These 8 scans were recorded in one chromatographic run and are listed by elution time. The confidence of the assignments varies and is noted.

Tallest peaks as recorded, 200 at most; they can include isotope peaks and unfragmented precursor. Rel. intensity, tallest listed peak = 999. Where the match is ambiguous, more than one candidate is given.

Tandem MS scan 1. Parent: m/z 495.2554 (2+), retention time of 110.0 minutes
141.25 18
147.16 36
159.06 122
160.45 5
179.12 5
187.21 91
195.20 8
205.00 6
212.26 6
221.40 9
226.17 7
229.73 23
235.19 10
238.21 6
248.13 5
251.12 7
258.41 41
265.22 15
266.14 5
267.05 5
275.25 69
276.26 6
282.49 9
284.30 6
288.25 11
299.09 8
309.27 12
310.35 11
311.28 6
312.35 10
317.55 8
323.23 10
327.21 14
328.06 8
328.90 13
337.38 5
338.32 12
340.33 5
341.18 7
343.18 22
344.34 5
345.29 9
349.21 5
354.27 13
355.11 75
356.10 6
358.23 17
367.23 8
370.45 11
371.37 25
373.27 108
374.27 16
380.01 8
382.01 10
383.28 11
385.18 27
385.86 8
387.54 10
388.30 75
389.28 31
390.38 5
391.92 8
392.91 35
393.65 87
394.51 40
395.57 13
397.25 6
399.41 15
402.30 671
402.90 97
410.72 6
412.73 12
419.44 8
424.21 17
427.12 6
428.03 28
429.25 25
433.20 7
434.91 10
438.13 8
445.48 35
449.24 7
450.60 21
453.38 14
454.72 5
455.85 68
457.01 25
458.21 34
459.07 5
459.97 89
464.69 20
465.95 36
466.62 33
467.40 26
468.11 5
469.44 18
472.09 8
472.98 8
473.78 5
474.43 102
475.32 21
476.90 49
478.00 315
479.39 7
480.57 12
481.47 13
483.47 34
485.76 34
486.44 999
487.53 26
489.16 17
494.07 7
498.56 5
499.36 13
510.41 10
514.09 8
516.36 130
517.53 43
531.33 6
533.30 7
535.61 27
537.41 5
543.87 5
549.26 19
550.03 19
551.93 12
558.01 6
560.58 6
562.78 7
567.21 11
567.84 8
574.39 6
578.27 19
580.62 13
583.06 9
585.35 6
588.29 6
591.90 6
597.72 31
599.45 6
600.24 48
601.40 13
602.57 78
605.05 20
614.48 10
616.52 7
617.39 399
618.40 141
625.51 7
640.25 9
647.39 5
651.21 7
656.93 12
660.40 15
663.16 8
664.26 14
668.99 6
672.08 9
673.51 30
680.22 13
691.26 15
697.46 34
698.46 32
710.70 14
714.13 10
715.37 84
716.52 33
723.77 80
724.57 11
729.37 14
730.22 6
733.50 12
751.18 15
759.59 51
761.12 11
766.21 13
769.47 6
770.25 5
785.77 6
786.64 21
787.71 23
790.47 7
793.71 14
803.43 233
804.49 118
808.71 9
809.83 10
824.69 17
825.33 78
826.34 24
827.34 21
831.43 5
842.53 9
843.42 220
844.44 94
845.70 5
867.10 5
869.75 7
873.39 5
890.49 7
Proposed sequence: ADWTQLQK
Match confidence: 0.95
Fragment annotation: y1 (147.16); y2 (275.25); y3 (388.30); y4 (516.36); y5 (617.39); y6 (803.43); y6(2+) (402.30); y7(2+) (459.97); b2 (187.21); b3 (373.27); b4 (474.43); b6 (715.37); b7 (843.42); b3-H2O (355.11); b6-H2O (697.46); b7-H2O (825.33); parent-H2O(2+) (486.44); b3-H2O+i (356.10); b3+i (374.27); b4+i (475.32); y4+i (517.53); y5+i (618.40); b6+i (716.52); y6+i (804.49); b7+i (844.44)

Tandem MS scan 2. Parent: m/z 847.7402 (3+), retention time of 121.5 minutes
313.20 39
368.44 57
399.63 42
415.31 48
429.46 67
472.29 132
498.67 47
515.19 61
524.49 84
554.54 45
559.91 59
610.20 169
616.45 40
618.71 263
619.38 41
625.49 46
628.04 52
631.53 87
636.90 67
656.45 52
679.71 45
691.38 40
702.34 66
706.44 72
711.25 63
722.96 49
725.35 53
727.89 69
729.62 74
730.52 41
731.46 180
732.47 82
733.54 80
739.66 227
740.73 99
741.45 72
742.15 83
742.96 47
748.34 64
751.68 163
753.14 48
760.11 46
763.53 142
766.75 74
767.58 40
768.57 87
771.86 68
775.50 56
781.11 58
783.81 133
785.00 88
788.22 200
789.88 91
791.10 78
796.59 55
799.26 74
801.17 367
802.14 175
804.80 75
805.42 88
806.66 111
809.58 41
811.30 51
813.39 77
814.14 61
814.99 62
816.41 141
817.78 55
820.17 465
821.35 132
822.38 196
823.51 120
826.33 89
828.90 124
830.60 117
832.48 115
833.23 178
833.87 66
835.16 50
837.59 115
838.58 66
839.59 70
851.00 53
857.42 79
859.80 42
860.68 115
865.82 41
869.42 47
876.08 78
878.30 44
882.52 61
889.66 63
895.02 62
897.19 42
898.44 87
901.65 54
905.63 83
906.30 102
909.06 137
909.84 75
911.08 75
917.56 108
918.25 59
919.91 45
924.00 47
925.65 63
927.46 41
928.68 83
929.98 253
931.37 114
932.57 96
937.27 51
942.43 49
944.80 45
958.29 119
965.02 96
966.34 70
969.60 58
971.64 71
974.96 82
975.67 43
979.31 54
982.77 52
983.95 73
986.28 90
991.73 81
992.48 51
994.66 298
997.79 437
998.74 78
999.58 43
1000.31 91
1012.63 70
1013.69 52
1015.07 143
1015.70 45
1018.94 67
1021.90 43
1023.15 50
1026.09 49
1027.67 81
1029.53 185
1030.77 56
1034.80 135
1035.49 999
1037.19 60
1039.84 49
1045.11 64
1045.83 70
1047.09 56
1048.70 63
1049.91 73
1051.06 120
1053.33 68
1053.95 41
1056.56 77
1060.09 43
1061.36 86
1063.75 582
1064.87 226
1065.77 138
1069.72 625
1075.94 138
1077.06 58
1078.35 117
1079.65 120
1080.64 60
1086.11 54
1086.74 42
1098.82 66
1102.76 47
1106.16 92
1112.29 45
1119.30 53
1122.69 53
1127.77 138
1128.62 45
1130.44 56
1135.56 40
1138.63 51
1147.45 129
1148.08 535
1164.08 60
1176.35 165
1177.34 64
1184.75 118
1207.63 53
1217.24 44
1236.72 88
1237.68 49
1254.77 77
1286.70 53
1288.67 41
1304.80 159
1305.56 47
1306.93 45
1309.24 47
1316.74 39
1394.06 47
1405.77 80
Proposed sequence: unassigned

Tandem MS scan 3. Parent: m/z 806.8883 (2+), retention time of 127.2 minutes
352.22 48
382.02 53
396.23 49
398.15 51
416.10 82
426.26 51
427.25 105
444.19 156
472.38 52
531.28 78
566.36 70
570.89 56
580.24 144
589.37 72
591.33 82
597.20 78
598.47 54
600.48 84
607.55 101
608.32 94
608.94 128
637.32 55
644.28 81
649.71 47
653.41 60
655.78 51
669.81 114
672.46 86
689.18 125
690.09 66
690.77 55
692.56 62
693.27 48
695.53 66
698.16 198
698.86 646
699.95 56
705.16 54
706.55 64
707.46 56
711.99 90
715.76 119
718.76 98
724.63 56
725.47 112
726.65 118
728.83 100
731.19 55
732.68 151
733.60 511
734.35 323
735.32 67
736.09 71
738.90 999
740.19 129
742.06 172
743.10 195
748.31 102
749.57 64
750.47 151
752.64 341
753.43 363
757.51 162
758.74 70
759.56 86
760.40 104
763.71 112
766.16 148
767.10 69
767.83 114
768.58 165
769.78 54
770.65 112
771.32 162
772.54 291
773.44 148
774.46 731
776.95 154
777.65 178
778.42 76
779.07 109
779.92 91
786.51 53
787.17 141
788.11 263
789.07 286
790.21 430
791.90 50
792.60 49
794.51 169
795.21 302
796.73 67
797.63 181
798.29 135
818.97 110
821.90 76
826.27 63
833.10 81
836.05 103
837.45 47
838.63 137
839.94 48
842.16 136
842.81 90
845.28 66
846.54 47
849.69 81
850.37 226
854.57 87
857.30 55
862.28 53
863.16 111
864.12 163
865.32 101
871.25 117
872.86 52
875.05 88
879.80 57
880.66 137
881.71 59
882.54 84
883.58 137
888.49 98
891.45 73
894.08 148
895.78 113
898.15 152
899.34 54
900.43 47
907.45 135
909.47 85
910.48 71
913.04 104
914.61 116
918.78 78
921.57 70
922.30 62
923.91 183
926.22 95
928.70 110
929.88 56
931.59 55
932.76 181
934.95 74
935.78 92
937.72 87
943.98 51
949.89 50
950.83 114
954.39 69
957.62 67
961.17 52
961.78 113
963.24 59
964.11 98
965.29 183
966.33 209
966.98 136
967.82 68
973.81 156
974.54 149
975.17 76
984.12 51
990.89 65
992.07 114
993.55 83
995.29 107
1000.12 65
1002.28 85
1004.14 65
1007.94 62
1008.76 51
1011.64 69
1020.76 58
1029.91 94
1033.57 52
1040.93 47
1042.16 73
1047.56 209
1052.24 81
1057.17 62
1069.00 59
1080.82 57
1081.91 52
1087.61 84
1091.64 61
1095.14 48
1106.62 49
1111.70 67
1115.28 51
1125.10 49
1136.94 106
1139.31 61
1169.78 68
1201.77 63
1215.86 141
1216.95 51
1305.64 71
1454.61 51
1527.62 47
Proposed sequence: unassigned

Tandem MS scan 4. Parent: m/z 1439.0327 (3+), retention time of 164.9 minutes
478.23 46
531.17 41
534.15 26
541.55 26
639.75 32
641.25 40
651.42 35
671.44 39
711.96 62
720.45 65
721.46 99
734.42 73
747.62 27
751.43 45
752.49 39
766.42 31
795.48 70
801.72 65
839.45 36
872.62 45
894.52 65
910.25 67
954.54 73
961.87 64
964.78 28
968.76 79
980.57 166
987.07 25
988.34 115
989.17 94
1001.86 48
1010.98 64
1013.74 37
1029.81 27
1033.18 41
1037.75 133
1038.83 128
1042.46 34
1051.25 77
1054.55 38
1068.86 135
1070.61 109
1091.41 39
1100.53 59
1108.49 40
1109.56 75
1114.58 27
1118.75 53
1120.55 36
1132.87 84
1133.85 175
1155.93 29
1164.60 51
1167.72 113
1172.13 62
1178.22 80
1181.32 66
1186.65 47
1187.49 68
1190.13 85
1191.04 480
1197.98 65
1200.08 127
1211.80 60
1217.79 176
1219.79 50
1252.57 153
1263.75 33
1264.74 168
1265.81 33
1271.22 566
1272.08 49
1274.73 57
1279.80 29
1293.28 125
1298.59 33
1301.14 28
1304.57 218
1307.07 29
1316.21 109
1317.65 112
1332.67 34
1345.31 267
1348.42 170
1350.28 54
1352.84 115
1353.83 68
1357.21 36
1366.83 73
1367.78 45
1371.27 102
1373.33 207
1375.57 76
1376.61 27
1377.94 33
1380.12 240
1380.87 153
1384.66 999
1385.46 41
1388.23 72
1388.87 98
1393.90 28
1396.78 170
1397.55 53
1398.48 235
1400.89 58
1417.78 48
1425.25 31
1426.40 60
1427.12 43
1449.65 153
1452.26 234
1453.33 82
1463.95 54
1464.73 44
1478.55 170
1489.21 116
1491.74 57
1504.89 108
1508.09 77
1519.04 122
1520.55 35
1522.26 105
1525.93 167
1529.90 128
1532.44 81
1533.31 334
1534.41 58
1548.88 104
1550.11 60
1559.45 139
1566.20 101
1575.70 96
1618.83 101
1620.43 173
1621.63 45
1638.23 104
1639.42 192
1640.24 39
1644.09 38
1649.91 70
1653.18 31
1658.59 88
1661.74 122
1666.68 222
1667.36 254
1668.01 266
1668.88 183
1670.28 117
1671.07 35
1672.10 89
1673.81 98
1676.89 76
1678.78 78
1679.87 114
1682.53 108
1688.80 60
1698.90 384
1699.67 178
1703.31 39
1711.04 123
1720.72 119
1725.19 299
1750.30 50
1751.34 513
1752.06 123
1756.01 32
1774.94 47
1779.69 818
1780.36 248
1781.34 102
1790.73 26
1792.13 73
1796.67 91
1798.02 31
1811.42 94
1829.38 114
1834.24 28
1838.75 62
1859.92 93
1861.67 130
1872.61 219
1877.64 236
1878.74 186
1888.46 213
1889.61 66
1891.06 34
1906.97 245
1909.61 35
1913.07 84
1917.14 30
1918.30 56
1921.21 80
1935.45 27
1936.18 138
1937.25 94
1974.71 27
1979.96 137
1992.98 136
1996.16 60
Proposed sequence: unknown

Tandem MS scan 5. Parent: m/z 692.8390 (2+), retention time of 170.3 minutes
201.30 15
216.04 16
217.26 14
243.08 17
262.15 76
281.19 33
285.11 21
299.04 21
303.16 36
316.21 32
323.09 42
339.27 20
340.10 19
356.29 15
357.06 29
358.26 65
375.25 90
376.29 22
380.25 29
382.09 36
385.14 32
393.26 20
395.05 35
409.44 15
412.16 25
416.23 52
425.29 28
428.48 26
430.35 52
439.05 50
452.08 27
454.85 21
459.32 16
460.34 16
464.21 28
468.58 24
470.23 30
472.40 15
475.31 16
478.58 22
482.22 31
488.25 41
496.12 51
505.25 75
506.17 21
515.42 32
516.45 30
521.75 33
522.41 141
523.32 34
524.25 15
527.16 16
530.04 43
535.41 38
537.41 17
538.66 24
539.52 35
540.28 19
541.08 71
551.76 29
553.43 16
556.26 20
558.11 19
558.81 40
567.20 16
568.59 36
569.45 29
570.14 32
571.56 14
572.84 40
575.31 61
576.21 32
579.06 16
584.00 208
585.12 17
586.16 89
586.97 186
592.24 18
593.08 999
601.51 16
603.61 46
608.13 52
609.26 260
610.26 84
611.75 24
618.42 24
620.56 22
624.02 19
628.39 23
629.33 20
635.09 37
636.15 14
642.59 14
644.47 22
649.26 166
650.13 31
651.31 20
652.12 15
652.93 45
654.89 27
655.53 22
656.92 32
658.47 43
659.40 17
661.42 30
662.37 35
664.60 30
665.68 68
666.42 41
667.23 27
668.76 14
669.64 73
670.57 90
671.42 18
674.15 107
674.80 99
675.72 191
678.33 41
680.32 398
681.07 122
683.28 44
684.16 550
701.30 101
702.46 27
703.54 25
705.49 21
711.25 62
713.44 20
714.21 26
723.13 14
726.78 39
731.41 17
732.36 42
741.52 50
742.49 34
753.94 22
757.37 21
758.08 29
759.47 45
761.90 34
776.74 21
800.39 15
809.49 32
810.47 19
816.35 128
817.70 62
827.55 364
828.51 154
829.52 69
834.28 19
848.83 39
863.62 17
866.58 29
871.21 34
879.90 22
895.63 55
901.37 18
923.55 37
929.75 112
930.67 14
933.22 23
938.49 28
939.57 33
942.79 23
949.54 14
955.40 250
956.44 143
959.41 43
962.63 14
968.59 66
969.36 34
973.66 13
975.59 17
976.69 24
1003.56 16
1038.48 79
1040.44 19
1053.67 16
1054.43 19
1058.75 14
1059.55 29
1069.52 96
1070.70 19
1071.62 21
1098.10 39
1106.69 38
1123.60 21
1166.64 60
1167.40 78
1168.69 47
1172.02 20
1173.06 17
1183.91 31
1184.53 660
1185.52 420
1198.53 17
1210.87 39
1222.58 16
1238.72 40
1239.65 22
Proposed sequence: unassigned

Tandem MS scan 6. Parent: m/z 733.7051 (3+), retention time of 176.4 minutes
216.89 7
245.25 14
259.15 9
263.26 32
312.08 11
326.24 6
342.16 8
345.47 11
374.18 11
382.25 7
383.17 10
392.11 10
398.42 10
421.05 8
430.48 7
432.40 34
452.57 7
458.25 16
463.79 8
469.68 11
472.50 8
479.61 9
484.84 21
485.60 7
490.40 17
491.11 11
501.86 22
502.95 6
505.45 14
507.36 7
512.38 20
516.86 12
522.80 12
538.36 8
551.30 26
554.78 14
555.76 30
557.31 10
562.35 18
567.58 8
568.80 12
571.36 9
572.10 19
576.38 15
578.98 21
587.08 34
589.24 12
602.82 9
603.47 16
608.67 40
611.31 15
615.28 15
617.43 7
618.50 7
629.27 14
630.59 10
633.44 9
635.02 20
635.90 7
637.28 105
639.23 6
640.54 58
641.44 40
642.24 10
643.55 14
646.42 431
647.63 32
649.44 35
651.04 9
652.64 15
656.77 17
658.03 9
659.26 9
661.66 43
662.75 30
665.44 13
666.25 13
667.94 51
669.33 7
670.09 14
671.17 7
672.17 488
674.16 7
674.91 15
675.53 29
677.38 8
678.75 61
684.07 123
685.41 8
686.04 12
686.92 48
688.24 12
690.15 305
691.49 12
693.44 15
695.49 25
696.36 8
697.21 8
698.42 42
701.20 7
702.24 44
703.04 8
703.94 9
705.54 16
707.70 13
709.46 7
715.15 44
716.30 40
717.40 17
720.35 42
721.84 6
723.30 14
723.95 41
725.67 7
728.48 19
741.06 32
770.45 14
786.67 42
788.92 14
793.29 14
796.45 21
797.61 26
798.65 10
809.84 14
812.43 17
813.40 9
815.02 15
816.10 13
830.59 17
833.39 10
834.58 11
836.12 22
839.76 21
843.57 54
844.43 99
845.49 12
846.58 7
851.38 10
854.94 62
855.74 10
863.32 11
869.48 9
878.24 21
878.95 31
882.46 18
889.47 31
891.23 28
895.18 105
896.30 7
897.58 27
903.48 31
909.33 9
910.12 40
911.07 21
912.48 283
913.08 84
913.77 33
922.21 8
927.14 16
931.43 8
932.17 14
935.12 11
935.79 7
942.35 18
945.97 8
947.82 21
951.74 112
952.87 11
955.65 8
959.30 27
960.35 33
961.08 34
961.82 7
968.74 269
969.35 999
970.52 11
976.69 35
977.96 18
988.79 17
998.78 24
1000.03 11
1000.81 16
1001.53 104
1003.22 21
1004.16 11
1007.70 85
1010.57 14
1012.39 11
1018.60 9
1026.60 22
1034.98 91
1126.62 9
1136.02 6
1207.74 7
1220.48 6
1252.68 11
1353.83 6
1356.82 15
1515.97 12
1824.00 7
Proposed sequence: unknown

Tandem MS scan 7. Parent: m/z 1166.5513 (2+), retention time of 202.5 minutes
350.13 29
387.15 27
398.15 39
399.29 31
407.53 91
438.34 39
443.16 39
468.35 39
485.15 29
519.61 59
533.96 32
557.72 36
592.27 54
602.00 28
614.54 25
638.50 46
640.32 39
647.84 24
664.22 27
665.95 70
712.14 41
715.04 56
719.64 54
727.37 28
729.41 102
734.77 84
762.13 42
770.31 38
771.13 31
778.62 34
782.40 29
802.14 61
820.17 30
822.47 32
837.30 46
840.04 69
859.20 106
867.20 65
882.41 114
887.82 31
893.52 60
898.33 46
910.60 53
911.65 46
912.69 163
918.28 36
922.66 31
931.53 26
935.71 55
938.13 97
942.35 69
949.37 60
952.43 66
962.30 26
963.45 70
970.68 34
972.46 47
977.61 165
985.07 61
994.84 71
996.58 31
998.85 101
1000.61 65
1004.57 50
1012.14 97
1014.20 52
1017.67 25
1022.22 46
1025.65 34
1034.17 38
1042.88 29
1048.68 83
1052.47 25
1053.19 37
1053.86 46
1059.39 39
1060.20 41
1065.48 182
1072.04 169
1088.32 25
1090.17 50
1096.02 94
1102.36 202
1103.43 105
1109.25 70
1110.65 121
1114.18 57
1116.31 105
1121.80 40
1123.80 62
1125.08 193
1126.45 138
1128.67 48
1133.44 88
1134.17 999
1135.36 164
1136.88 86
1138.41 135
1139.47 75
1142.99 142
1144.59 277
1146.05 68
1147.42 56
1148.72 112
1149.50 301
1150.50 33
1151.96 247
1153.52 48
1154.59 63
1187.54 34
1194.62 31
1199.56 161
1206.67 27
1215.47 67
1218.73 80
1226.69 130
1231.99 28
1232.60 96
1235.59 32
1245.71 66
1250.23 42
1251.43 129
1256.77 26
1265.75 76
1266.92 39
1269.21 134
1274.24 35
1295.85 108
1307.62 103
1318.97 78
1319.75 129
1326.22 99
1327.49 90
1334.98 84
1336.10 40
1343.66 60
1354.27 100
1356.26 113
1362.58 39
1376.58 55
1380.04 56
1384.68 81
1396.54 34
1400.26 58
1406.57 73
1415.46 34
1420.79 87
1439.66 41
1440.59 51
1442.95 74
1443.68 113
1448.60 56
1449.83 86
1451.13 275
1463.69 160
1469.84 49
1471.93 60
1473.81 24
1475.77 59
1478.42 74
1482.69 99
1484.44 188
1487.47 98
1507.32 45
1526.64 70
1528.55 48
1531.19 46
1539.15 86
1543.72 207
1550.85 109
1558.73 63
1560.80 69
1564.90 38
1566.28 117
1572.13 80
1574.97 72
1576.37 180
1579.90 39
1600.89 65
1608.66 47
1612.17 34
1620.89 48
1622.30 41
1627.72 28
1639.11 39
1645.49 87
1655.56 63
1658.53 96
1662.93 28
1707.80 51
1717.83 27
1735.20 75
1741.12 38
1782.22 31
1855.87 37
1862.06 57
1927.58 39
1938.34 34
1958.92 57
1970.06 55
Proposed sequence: unassigned

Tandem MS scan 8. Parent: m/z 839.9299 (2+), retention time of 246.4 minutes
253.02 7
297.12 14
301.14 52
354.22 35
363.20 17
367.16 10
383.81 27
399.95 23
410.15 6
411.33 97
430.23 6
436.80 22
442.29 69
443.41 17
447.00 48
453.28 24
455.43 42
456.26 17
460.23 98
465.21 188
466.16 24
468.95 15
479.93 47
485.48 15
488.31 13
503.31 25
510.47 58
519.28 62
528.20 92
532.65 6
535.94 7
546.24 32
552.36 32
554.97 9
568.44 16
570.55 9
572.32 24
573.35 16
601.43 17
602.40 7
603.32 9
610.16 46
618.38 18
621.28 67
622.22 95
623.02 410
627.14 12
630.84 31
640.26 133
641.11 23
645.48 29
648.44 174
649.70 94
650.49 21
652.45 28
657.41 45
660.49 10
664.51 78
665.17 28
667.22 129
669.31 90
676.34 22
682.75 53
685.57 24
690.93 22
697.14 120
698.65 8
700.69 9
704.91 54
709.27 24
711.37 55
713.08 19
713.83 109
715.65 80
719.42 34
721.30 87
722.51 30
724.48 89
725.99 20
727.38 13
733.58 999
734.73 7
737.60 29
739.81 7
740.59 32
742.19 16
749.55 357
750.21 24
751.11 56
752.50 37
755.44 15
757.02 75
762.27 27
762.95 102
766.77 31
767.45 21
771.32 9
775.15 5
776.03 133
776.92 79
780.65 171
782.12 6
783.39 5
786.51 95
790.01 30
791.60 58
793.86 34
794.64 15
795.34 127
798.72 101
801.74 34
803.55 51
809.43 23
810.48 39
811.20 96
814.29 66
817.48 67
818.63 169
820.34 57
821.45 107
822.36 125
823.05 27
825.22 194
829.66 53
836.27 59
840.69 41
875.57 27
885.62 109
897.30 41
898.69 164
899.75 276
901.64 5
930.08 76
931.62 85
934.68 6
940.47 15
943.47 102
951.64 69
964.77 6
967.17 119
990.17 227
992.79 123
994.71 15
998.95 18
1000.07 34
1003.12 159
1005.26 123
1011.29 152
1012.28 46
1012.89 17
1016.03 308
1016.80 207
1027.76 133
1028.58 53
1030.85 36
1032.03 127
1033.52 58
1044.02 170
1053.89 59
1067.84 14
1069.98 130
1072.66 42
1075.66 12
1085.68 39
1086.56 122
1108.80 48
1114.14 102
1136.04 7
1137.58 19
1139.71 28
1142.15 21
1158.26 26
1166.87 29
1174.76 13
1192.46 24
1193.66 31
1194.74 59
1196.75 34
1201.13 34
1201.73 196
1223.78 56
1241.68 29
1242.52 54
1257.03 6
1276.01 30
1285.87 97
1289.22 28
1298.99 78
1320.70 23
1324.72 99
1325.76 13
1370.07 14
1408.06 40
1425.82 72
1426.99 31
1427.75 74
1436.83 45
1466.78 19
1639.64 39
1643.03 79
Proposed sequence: no peptide assigned

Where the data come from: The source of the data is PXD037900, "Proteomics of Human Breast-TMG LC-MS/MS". Triton X-100 decellularization, freeze-drying; urea/ProteaseMAX solubilization, DTT/chloroacetamide, trypsin/LysC digestion, C18 SPE cleanup; nanoLC (PepMap C18) on LTQ-Orbitrap Elite, data-dependent MS/MS. Sample conditions: organism: Homo sapiens; material: decellularized breast tissue extracellular matrix; method: nanoLC-MS/MS, LTQ-Orbitrap Elite. Proteins were digested with trypsin. Method used for fragmentation: CID. Fragments were measured at unit resolution, so match them within 0.5 m/z.